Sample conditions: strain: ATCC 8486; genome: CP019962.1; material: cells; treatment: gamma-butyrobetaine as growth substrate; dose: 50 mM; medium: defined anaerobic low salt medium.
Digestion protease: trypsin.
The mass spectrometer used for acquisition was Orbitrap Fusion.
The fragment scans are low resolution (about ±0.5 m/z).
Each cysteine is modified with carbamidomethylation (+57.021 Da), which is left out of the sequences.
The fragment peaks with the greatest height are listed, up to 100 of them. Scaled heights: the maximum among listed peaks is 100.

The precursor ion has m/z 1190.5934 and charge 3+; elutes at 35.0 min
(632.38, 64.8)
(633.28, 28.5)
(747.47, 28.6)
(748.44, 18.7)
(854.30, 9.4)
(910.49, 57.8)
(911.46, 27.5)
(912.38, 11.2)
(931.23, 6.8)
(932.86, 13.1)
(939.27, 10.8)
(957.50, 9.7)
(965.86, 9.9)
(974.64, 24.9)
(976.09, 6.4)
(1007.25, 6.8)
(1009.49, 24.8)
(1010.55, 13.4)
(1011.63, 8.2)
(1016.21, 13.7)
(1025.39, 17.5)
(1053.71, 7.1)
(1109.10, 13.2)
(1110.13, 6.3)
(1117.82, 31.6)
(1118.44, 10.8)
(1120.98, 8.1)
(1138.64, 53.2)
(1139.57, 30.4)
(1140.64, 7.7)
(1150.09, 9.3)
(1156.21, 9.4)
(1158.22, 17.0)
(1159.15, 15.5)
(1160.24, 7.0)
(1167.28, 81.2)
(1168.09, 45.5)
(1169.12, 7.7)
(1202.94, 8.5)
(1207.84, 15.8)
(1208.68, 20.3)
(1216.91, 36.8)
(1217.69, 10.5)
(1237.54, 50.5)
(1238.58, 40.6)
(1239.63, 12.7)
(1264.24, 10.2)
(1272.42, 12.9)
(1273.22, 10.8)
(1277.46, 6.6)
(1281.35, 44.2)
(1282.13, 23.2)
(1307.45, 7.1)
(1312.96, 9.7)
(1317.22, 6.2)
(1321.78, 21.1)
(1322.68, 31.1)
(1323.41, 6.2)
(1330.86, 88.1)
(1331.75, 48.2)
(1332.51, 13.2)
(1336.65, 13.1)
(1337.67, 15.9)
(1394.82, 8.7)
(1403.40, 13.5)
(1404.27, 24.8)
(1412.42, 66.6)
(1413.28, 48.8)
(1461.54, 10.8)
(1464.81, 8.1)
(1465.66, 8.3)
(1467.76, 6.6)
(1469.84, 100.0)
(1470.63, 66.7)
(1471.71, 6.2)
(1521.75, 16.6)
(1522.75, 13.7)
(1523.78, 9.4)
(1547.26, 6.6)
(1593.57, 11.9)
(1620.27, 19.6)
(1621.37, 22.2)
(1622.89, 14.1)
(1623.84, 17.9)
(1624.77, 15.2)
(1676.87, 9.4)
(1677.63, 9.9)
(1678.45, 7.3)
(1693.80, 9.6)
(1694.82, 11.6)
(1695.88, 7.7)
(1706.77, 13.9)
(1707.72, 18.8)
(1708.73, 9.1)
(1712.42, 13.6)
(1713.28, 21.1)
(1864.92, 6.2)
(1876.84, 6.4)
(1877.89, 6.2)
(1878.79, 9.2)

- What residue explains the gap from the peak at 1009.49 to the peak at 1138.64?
  It works out to 129.15, which fits glutamate (E) (residue mass 129.04).

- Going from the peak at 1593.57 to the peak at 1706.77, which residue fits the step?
  A difference of 113.20 is observed; it matches leucine or isoleucine (L/I), residue mass 113.08.

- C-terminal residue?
  K, lysine.

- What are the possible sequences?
  #1 ISQEAAHGYSSYGNQIGLATGQVVEVYDPGFLAK (confidence 99%)

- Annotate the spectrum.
  632.38 y(6); 633.28 y(6) iso1; 747.47 y(7); 910.49 y(8); 911.46 y(8) iso1; 932.86 y(18)(2+); 957.50 b(9); 974.64 b(19)(2+); 1009.49 y(9); 1010.55 y(9) iso1; 1016.21 b(20)-H2O(2+); 1025.39 b(20)(2+); 1117.82 b(22)(2+); 1138.64 y(10); 1139.57 y(10) iso1; 1158.22 b(23)-H2O(2+); 1167.28 b(23)(2+); 1207.84 b(24)-H2O(2+); 1216.91 b(24)(2+); 1237.54 y(11); 1238.58 y(11) iso1; 1277.46 b(12)-NH3; 1281.35 b(25)(2+); 1307.45 y(25)(2+); 1321.78 b(26)-H2O(2+); 1330.86 b(26)(2+); 1336.65 y(12); 1403.40 b(27)-H2O(2+); 1412.42 b(27)(2+); 1464.81 y(13); 1465.66 b(14); 1469.84 b(28)(2+); 1521.75 y(14); 1522.75 y(14) iso1; 1593.57 b(15); 1620.27 b(31)(2+); 1621.37 y(31)(2+); 1622.89 y(15); 1693.80 y(16); 1694.82 y(16) iso1; 1706.77 b(16); 1712.42 b(33)(2+); 1876.84 b(18); 1877.89 b(18) iso1

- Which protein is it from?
  Phosphoribosylformylglycinamidine synthase (B2M23_13550, A0AAC9QVH2), residues 384 to 417 (not unique: other genes encoding it, 2).

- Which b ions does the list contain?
  b9, b14, b15, b16, b18, b19, b20, b22, b23, b24, b25, b26, b27, b28, b31 and b33.